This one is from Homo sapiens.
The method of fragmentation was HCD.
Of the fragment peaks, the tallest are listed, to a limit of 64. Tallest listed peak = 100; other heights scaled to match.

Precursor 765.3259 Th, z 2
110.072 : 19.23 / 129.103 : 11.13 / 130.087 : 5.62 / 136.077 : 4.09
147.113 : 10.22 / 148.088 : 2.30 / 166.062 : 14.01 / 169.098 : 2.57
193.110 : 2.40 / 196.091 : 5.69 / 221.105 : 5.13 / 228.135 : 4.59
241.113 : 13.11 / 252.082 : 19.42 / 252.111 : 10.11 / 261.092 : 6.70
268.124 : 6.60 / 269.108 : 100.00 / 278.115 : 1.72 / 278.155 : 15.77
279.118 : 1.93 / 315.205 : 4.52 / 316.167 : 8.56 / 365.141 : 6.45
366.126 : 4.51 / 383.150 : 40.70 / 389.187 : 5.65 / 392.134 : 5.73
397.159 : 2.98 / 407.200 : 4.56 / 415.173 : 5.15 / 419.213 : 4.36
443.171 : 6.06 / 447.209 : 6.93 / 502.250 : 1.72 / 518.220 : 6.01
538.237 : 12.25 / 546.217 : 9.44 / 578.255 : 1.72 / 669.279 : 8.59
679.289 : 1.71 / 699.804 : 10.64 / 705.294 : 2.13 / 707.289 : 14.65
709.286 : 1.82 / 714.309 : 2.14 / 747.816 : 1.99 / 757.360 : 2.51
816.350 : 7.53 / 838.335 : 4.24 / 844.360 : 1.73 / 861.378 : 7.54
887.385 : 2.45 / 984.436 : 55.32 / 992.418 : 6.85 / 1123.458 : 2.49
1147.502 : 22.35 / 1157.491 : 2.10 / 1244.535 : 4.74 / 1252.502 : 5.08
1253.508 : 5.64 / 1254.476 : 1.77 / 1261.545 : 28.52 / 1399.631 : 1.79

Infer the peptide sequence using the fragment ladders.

A precursor at m/z 765.3259 with charge 2+ means a neutral mass of 1528.637 Da.

y series | from C-terminus | start H2O + H+ (19.018):
y1 147.113: +128.095 = K
y2 278.155: +131.042 = M
y3 407.200: +129.045 = E
y4 538.237: +131.037 = M
y5 669.279: +131.042 = M
y6 816.350: +147.071 = F
y7 887.385: +71.035 = A
y8 984.436: +97.051 = P
y9 1147.502: +163.066 = Y
y10 1261.545: +114.043 = N
From the end of the y ladder to the whole peptide (MH+): 268.10 = a gap (could be H + M, in either order)

b ladder, read from the N-terminal end, beginning with a proton (1.007):
b2 269.108: +268.101 = a gap (could be H + M, in either order)
b3 383.150: +114.042 = N
b4 546.217: +163.067 = Y
b6 714.309: +168.092 = a gap (could be A + P, in either order)
b7 861.378: +147.069 = F
b8 992.418: +131.040 = M
b9 1123.458: +131.040 = M
b10 1252.502: +129.044 = E
MH+ less water exceeds the last b ion by 259.13, corresponding to a gap (could be K + M, in either order)

Partial sequence: [268.101]NYPAFMMEMK.

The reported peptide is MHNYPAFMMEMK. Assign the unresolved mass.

Gap 268.101 -> MH (268.099)
Whole peptide: calculated 1528.634 Da, measured 1528.637.

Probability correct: 99%
Ions assigned: y1 +K = 147.113, y2 +M = 278.155, y3 +E = 407.200, y4 +M = 538.237, y5 +M = 669.279, y6 +F = 816.350, y7 +A = 887.385, y8 +P = 984.436, y9 +Y = 1147.502, y10 +N = 1261.545, y11++ +H = 699.804, b2 +MH = 269.108, b3 +N = 383.150, b4 +Y = 546.217, b6 +PA = 714.309, b7 +F = 861.378, b8 +M = 992.418, b9 +M = 1123.458, b10 +E = 1252.502, y1-H2O = 129.103, y1-NH3 = 130.087, y3-H2O = 389.187, y10-NH3 = 1244.535, b3-H2O = 365.141, b3-NH3 = 366.126, b7-NH3 = 844.360, a2 = 241.113, a4 = 518.220, internal PA = 169.098, internal HN = 252.111, internal ME = 261.092, internal NY = 278.115, internal FM = 279.118, internal PAF = 316.167, internal MME = 392.134, internal HNY = 415.173, internal PAFM = 447.209, internal PAFMME = 707.289, imm H = 110.072, imm Y = 136.077, b10 13C = 1253.508